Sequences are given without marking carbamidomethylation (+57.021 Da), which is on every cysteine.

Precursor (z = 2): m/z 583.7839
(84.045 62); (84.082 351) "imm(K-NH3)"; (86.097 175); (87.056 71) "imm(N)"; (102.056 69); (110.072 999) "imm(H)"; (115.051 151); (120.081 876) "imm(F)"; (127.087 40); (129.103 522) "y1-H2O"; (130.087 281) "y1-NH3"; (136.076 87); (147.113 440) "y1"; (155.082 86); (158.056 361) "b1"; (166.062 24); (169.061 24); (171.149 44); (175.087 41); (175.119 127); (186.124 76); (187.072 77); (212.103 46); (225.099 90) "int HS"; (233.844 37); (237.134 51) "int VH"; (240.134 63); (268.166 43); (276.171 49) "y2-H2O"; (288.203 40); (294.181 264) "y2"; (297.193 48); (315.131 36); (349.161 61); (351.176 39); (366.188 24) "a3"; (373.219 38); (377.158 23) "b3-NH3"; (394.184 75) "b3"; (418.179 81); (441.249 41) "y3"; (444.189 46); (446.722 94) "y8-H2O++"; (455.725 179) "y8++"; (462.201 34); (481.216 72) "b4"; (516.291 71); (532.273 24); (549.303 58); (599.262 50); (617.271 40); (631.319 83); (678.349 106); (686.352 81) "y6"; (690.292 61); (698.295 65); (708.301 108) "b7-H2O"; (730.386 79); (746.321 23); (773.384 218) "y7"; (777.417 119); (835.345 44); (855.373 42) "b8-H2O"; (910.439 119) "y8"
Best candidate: (carb)-NVHSGSTFFK
Certainty: 99%
Molecular formula: C52H75N15O16
Precursor mass error: +1.4 ppm
Backbone bonds with an ion: 7 of 9
Measured neutral mass: 1165.553 Da
Stretches of unproven order: G5-T7

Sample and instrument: Organism of origin: Homo sapiens. Recorded for this sample: material: lung tissue; clinical group: adjacent non-tumor lung; method: label-free LC-MS/MS, Q Exactive, basic reversed-phase fractionation; fraction: bRPLC fraction 03. The peptides come from proteins digested with trypsin. Fragmentation mode: HCD.